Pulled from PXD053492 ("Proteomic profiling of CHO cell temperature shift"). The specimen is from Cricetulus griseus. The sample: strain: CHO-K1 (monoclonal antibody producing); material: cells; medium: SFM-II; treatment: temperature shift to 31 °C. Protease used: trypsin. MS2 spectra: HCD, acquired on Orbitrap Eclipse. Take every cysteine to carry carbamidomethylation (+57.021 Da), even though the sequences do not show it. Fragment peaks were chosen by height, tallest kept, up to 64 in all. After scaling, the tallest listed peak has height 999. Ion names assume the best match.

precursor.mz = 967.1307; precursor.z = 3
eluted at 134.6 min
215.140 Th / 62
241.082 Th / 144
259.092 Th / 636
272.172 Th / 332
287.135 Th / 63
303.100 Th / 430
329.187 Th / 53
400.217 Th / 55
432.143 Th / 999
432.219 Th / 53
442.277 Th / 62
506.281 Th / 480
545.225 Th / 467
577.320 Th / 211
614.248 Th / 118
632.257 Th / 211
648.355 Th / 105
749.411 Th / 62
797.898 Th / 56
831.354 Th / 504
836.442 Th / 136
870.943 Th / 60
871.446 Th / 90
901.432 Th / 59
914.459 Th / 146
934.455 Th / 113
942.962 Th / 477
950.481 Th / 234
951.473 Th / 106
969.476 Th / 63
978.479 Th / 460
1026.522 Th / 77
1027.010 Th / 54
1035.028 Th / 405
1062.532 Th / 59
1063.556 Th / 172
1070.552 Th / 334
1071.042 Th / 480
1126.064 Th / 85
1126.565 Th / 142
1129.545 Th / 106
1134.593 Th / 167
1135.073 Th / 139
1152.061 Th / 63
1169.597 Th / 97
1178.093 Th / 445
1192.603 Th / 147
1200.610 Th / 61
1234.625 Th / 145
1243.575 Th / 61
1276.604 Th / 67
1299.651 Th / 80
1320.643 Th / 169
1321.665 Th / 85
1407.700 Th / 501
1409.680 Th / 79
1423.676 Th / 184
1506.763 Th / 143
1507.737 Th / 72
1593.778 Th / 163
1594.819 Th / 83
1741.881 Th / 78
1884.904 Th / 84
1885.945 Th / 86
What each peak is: 272.172 (y2 +PR), 506.281 (y4 +PH), 577.320 (y5 +A), 648.355 (y6 +A), 749.411 (y7 +T), 836.442 (y8 +S), 950.481 (y9 +N), 1063.556 (y10 +L), 1192.603 (y11 +E), 1320.643 (y12 +Q), 1407.700 (y13 +S), 1506.763 (y14 +V), 1593.778 (y15 +S), 870.943 (y16^2 +F), 914.459 (y17^2 +S), 1884.904 (y18 +G), 942.962 (y18^2), 978.479 (y19^2 +A), 1035.028 (y20^2 +L), 1070.552 (y21^2 +A), 1134.593 (y22^2 +Q), 1178.093 (y23^2 +S), 1234.625 (y24^2 +L), 303.100 (b2 +[Acetyl]-ME), 432.143 (b3 +E), 545.225 (b4 +L), 632.257 (b5 +S), 831.354 (b7 +QA), 934.455 (y18-NH3^2), 969.476 (y19-H2O^2), 1026.522 (y20-NH3^2), 1126.064 (y22-NH3^2), 1169.597 (y23-NH3^2), 614.248 (b5-H2O), 241.082 (int. EE-H2O), 259.092 (int. EE), 287.135 (int. SQA), 400.217 (int. LSQA), 871.446 (y16^2 iso1), 1126.565 (y22-NH3^2 iso1)
Ranked matches: {"[Acetyl]-MEELSQALAGSFSVSQELNSTAAPHPR": 0.99}
Modifications: acetylation on the N-terminus
Formula: C123H195N35O44S
Precursor error: -4.0 ppm
Explained intensity: 81%
Cleavages seen: 23 of 26
Neutral mass: 2898.370 Da
Residues the ladder does not order: M1-E2, P24-H25, P26-R27